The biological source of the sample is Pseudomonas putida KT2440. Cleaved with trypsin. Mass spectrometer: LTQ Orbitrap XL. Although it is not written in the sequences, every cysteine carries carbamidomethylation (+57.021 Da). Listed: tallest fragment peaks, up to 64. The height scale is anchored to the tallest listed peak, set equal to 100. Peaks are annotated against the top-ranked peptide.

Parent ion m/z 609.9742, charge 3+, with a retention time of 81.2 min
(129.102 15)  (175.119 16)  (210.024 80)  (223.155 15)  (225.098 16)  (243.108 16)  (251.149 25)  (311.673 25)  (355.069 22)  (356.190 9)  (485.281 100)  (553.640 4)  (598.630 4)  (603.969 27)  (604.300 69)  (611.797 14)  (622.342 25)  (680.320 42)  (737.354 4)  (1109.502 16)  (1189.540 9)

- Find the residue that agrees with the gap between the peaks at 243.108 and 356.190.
  Taking the difference yields 113.082, in agreement with leucine or isoleucine (L/I), residue mass 113.084.

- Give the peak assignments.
  485.281 [y4], 604.300 [prec-NH3(3+)], 680.320 [y12(2+)], 603.969 [prec-H2O(3+)], 251.149 [int. IH], 622.342 [y5], 311.673 [y5(2+)], 243.108 [b2], 1109.502 [y10], 225.098 [b2-H2O], 175.119 [y1], 223.155 [int. IH-CO], 611.797 [y11(2+)], 356.190 [b3], 1189.540 [b11-NH3]

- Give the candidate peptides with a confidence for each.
  1. QNIIHIEGDADHPVNR (99%)

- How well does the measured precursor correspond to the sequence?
  The calculated value is m/z 609.9747, and the resulting error is -0.9 ppm.

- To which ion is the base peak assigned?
  The ion y4 accounts for m/z 485.281: the last 4 residues (PVNR), charge 1+.

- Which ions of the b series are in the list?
  b2 and b3.